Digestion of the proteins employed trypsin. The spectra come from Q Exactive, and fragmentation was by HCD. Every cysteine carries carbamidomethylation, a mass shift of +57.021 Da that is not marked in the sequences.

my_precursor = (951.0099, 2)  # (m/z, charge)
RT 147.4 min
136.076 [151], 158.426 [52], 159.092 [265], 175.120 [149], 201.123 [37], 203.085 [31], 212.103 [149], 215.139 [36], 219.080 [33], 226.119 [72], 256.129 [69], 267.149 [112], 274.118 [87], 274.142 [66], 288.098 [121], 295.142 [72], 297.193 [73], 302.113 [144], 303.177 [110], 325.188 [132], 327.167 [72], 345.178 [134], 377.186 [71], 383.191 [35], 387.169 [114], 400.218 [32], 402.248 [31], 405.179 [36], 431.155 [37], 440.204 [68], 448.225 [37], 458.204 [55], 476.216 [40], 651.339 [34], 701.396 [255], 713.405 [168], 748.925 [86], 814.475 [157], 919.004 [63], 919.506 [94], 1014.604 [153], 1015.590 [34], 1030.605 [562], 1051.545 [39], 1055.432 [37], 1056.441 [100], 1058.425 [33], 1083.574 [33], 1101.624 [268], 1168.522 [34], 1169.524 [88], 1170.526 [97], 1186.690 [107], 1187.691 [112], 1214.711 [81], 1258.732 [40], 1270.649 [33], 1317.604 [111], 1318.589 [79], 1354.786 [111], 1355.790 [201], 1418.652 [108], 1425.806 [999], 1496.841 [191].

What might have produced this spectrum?
MSSVAPNLSSLIGELVGAR
Estimated confidence: confident

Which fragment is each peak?
175.120  y1+
303.177  y3+
402.248  y4+
701.396  y7+
814.475  y8+
1101.624  y11+
1214.711  y12+
1425.806  y14+
713.405  y14++
1496.841  y15+
748.925  y15++
219.080  b2+
405.179  b4+
476.216  b5+
288.098  b3-H2O+
387.169  b4-H2O+
458.204  b5-H2O+
377.186  a4+
448.225  a5+
201.123  internal-LS
212.103  internal-PN
325.188  internal-PNL
345.178  internal-SSVA

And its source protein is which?
Nucleolar protein 56 (NEMVEDRAFT_v1g170437, A7SGM6), residues 290 to 308.